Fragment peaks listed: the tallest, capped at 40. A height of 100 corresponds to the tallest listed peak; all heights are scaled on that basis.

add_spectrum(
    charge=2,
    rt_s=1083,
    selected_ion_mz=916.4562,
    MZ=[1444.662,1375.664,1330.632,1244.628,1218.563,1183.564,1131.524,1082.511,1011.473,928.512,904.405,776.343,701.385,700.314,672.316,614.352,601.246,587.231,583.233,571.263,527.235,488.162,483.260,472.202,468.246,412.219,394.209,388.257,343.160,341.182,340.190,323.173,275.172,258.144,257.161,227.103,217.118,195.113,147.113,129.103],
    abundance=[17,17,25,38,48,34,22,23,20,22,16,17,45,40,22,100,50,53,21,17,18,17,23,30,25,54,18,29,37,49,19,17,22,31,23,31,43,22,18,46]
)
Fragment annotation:
mz,ion
147.113,y1 +K
275.172,y2 +Q
388.257,y3 +L
614.352,y5 +PE
701.385,y6 +S
928.512,y8 +NL
1244.628,y11 +GMQ
1375.664,y12 +M
776.343,b7
904.405,b8 +Q
1131.524,b10 +NL
1218.563,b11 +S
1444.662,b13 +PE
129.103,y1-H2O
257.161,y2-H2O
258.144,y2-NH3
571.263,b5-NH3
340.190,internal PEL
412.219,internal NLSP
468.246,internal PELQ
Putative IDs:
* KAEQMGMQNLSPELQK	0.99
Mods: none
Chemical formula: C76H130N22O26S2
Error: +0.6 ppm
Explained intensity: 51%
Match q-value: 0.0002
Protein: Sec-independent protein translocase protein TatB (tatB, P57063)
Protein positions: 65-80
Stretches of unproven order: K1-Q4, G6-M7, N9-L10, P12-E13

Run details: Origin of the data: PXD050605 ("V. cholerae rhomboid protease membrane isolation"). The sample was sourced from Vibrio cholerae O1 biovar El Tor str. N16961. Conditions of this sample: strain: N16961; material: membrane fraction; fraction: gel band 10. Enzymatic digestion was performed using trypsin. The measurements were made on Orbitrap Fusion Lumos.